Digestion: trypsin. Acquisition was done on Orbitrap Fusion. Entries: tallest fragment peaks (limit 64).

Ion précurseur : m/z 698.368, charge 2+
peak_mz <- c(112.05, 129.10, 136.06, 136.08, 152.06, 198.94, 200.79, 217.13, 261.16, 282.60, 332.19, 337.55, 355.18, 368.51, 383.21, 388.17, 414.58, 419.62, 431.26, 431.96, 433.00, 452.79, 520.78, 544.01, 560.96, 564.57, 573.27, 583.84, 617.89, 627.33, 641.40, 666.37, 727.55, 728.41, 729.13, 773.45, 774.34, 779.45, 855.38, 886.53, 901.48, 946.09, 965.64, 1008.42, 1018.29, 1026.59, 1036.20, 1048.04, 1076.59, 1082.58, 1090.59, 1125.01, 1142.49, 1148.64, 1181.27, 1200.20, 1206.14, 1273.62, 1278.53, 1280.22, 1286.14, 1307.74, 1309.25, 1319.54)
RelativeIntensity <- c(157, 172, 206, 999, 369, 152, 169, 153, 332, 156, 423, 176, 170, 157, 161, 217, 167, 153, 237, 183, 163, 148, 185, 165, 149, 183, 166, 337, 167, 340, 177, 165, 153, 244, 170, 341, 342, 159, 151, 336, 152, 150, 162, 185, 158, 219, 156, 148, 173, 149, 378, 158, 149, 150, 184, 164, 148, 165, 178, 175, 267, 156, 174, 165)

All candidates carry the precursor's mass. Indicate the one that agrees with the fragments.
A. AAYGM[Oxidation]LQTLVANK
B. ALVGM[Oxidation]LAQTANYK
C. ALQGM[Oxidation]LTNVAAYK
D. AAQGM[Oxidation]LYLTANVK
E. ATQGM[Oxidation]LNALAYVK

A; AAYGM[Oxidation]LQTLVANK. For the b and y ions, the match counts are 7 for A, 1 for B, 0 for C, 2 for D and 0 for E.

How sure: 99%
Fragment assignments:
- y1-H2O, 129.10
- immonium Y, 136.08
- y2, 261.16
- y3, 332.19
- y4, 431.26
- y11++, 627.33
- p-CH4SO++, 666.37
- y7, 773.45
- y8, 886.53
- b9-CH4SO, 901.48
- y10-CH4SO, 1026.59
- y10, 1090.59